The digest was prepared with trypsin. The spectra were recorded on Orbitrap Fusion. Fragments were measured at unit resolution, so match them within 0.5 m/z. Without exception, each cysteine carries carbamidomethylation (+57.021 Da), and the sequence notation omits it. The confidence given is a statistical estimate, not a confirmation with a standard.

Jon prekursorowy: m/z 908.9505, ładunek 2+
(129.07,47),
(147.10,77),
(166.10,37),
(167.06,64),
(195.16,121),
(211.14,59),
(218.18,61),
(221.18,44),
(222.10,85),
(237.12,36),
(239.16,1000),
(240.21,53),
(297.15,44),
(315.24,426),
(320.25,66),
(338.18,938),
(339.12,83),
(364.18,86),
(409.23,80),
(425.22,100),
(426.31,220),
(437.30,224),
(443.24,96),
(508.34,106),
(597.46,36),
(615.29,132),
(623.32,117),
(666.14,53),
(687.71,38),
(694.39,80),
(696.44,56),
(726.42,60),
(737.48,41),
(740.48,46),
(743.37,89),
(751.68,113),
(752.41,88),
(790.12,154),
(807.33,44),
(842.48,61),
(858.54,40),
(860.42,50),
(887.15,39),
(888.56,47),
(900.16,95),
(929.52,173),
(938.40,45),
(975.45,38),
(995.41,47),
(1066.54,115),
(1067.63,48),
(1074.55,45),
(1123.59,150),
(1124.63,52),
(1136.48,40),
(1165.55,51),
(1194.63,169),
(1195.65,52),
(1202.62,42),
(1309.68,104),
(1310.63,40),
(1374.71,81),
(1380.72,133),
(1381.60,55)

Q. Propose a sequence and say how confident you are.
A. THVVADAGHSVQGDQPAK
Conf.: 99%
Lower-ranked matches: n/a

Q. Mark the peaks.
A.
* 129.07 = y1-H2O
* 147.10 = y1
* 211.14 = a2
* 218.18 = y2
* 221.18 = b2-H2O
* 222.10 = b2-NH3
* 239.16 = b2
* 297.15 = y3-H2O
* 315.24 = y3
* 320.25 = b3-H2O
* 338.18 = b3
* 409.23 = a4
* 425.22 = y4-H2O
* 426.31 = y4-NH3
* 437.30 = b4
* 443.24 = y4
* 508.34 = b5
* 615.29 = y6
* 623.32 = b6
* 694.39 = b7
* 726.42 = y7-NH3
* 740.48 = y15++
* 743.37 = y7
* 790.12 = y16++
* 842.48 = y8
* 858.54 = y17++
* 860.42 = a9
* 888.56 = b9
* 900.16 = parent-H2O++
* 929.52 = y9
* 975.45 = b10
* 1066.54 = y10
* 1067.63 = y10 M+1
* 1074.55 = b11
* 1123.59 = y11
* 1124.63 = y11 M+1
* 1194.63 = y12
* 1195.65 = y12 M+1
* 1202.62 = b12
* 1309.68 = y13
* 1310.63 = y13 M+1
* 1374.71 = b14
* 1380.72 = y14
* 1381.60 = y14 M+1

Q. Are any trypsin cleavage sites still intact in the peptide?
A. Zero missed sites.

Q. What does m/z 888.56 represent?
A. You are looking at b9 at m/z 888.56, which corresponds to the first 9 residues (THVVADAGH), charge 1+.

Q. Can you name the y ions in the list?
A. y1, y2, y3, y4, y6, y7, y8, y9, y10, y11, y12, y13, y14, y15, y16 and y17.